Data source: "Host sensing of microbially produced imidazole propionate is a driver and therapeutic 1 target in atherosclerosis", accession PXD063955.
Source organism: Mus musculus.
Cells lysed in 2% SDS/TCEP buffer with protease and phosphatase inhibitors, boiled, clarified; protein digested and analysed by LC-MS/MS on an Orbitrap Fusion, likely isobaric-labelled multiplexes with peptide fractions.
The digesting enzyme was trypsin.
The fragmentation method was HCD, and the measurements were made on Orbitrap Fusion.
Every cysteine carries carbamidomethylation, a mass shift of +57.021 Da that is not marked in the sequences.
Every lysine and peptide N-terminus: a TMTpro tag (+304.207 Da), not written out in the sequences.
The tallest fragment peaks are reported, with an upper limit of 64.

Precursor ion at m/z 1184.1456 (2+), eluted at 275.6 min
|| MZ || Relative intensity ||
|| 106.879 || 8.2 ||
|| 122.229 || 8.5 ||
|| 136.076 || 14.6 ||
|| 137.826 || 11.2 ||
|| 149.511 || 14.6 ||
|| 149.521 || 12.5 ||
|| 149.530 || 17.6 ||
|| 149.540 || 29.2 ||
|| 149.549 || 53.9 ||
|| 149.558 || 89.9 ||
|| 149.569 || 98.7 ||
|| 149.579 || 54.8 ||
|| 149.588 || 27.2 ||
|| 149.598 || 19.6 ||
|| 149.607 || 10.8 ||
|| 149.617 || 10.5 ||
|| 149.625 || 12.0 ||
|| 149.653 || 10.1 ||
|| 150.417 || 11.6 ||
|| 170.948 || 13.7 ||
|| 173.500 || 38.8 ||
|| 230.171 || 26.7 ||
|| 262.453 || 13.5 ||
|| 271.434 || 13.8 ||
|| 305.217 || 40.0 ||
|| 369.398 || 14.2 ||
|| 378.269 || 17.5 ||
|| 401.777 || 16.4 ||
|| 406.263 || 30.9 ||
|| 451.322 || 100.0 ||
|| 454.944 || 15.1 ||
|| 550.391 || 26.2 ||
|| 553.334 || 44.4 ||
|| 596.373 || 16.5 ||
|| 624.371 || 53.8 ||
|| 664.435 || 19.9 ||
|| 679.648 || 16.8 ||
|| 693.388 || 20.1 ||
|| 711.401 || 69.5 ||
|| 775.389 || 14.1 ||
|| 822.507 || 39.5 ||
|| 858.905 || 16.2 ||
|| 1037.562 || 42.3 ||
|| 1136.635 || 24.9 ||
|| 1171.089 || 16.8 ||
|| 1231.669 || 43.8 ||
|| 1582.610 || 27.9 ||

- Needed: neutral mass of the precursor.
  2366.277 Da = 2 × (m/z − 1.00728).

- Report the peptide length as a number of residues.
  Residues: 16.

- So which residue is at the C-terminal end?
  Lysine, K.

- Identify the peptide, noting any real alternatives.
  TFASPTQVFFDSANVK - firm

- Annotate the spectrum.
  305.217 -> intact tag, 378.269 -> a1, 406.263 -> b1, 451.322 -> y1, 550.391 -> y2, 553.334 -> b2, 596.373 -> a3, 624.371 -> b3, 664.435 -> y3, 693.388 -> b4-H2O, 711.401 -> b4, 822.507 -> y5, 1037.562 -> b7, 1136.635 -> b8, 1231.669 -> y8

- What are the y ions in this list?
  y1, y2, y3, y5 and y8.

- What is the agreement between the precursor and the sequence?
  The mass error is 0.0 ppm, as the calculated m/z is 1184.1456.

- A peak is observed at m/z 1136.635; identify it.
  The m/z 1136.635 peak is b8, meaning the first 8 residues (TFASPTQV), charge 1+.